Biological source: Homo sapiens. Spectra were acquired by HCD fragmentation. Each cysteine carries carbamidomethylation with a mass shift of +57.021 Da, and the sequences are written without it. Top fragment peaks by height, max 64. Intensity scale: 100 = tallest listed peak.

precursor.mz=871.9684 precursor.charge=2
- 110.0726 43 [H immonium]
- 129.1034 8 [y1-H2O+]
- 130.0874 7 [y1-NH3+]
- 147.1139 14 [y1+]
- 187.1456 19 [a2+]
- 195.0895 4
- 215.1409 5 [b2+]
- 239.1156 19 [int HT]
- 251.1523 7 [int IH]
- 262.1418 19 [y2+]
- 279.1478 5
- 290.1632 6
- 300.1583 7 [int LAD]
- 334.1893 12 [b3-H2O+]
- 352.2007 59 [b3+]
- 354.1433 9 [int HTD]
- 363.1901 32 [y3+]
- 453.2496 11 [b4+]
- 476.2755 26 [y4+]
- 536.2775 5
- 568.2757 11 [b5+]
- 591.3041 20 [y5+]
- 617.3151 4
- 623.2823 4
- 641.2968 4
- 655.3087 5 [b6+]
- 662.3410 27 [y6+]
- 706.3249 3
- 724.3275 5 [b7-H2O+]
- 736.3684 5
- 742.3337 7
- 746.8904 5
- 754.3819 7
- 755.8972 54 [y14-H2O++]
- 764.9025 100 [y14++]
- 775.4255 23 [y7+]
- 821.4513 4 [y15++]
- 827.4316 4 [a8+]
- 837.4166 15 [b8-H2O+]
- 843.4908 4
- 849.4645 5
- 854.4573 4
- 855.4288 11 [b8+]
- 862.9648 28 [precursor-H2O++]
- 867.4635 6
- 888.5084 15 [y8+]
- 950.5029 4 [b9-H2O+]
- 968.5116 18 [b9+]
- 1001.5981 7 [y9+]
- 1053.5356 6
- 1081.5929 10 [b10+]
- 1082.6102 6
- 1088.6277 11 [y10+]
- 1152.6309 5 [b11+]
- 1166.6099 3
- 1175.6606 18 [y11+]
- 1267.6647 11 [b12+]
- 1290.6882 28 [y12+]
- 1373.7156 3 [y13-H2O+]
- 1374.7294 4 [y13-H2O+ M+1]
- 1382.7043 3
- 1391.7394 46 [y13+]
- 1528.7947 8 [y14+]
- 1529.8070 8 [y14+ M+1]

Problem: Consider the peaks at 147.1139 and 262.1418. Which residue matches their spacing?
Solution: Gap 115.0279: aspartate (D), residue mass 115.0269.

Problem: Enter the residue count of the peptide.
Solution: It has 16 residues.

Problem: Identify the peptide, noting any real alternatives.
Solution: TIHTDSSLLLADITDK - firm, 99%

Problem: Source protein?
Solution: Guanine deaminase (GDA, Q9Y2T3), residues 144 to 159.

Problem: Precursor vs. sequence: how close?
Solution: Calculated m/z 871.9622 implies an error of +7.1 ppm.

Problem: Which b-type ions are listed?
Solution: b2, b3, b4, b5, b6, b8, b9, b10, b11 and b12.

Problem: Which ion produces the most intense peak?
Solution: m/z 764.9025 is y14++: the last 14 residues (HTDSSLLLADITDK), charge 2+.